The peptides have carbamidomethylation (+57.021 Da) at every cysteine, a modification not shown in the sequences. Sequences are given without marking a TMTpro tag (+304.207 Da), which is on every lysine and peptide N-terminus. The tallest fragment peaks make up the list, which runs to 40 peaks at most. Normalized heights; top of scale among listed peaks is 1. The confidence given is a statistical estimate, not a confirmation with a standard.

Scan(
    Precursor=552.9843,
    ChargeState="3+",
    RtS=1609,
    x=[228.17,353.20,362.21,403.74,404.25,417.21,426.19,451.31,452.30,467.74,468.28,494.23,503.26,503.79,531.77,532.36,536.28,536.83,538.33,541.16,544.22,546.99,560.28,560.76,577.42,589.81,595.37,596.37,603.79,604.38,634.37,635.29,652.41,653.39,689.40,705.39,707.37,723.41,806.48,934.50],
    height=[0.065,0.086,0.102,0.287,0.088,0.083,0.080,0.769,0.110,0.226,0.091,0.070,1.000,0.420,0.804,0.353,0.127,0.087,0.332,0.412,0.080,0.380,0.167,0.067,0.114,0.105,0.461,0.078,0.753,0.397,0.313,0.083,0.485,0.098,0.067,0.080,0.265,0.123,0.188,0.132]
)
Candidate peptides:
1) ESSVVQAGGSK: 0.99
Molecular formula: C58[13C]14H123N15[15N]4O24
Theoretical neutral mass: 1655.9339 Da
Explained intensity: 75%
Bonds covered: 7 of 10
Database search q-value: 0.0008
Protein match: ORC ubiquitin ligase 1 (OBI1, Q5W0B1)
Protein positions: 407-417
Organism: Homo sapiens
Measured neutral mass: 1655.931 Da
Assigned peaks:
353.20 y5-H2O 2+
362.21 y5 2+
403.74 b5 2+
417.21 y6-H2O 2+
426.19 y6 2+
451.31 y1
452.30 y1 M+1
467.74 b6 2+
494.23 b7-H2O 2+
503.26 b7 2+ or b2-H2O
531.77 b8 2+
538.33 y2
546.99 prec-H2O 3+
577.42 y3-H2O
595.37 y3
596.37 y3 M+1
603.79 b10 2+
634.37 y4-H2O
635.29 y4-H2O M+1
652.41 y4
653.39 y4 M+1
689.40 b4-H2O
705.39 y5-H2O
707.37 b4
723.41 y5
806.48 b5
934.50 b6

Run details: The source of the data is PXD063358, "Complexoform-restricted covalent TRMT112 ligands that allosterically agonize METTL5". Sample source (organism): Homo sapiens. Experimental condition: strain: Ramos; material: cells; extract: streptavidin enrichment of probe-labelled proteins (protein-directed ABPP); method: TMT multiplex, MS3, Orbitrap; multiplexed conditions: DMSO or competitors FWG-1A, FWG-1B, FWG-2A, FWG-2B (50 µM, 3 h) followed by alkyne probes FWG-3A, FWG-3B, FWG-4A, FWG-4B (10 µM, 1 h); fraction: 06. Digestion of the proteins employed trypsin. Fragmentation method: CID. Fragment masses are of low resolution, good to about 0.5 m/z.